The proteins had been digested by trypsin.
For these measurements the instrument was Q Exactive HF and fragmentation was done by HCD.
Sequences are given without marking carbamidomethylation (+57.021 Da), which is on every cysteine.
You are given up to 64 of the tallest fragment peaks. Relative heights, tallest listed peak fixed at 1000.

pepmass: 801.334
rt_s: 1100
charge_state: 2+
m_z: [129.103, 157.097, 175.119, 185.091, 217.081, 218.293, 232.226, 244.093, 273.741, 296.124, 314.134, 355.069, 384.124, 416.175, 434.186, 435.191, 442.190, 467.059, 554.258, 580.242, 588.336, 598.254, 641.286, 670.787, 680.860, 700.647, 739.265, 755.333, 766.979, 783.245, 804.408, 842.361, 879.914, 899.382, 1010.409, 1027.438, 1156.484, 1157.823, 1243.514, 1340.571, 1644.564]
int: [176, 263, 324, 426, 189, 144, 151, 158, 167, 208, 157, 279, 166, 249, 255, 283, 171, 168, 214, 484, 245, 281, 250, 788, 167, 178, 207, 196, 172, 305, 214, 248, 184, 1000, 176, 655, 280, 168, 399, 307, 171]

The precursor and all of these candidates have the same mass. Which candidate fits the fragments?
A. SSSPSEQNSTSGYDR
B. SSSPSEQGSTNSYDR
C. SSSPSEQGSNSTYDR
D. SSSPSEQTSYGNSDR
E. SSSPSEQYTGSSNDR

Answer: C
Per candidate, the matched b and y ions number 7 for A, 9 for B, 11 for C, 7 for D and 7 for E.

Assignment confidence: 99%
Annotation:
- 157.10: internal SP-CO
- 175.12: y1
- 185.09: internal SP
- 217.08: internal SE
- 244.09: b3-H2O
- 296.12: internal PSE-H2O
- 314.13: internal PSE
- 442.19: internal PSEQ
- 554.26: y4
- 641.29: y5
- 670.79: y12²⁺
- 755.33: y6
- 842.36: y7
- 899.38: y8
- 1010.41: y9-NH3
- 1027.44: y9
- 1156.48: y10
- 1243.51: y11
- 1340.57: y12